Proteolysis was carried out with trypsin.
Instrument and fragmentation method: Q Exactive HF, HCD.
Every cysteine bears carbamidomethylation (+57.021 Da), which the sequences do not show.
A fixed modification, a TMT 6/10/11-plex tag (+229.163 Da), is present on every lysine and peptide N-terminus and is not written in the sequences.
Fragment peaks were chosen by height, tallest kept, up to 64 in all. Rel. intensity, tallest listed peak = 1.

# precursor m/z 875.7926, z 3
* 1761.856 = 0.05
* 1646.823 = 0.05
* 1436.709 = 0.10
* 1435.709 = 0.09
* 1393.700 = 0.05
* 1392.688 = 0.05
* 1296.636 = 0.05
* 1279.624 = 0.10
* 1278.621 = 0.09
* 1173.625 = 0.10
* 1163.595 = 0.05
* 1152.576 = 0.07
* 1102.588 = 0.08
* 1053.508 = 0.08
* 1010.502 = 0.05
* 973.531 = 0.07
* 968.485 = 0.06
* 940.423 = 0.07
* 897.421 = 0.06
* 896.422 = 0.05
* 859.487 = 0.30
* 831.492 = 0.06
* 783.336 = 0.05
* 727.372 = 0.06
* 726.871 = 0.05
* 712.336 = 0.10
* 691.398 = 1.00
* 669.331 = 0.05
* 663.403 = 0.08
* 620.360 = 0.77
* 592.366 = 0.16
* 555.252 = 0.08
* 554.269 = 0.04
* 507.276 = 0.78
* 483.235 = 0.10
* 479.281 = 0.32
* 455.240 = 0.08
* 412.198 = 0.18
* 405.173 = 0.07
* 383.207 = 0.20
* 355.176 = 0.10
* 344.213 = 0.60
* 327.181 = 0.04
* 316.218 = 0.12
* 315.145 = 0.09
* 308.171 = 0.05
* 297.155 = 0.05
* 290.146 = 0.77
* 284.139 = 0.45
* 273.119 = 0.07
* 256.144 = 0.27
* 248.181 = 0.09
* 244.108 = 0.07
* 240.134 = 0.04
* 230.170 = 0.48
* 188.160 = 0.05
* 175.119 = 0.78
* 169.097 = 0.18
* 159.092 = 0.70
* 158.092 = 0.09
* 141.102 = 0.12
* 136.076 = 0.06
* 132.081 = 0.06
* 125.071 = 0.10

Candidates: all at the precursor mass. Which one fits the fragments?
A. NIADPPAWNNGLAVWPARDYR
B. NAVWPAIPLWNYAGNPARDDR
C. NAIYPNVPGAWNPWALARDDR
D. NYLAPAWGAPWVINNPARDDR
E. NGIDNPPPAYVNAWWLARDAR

Candidate D.

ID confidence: secure
Peaks accounted for: 175.119: y1; 290.146: y2; 405.173: y3; 726.871: y12^2; 344.213: b1; 507.276: b2; 620.360: b3; 691.398: b4; 859.487: b6; 1102.588: b8; 1173.625: b9; 158.092: y1-17; 273.119: y2-17; 712.336: y6-17; 940.423: y8-17; 1053.508: y9-17; 1152.576: y10-17; 1435.709: y12-17; 316.218: a1; 479.281: a2; 592.366: a3; 663.403: a4; 831.492: a6; 141.102: internal AP-28; 169.097: internal AP; 240.134: internal APA; 244.108: internal WG; 256.144: internal PW-28; 284.139: internal PW; 315.145: internal AWG; 355.176: internal PAW; 383.207: internal PWV; 412.198: internal PAWG; 483.235: internal PAWGA; 555.252: internal PARDD; 136.076: Imm-Y; 159.092: Imm-W; 230.170: intact tag; 727.372: y12^2 isotope; 1436.709: y12-17 isotope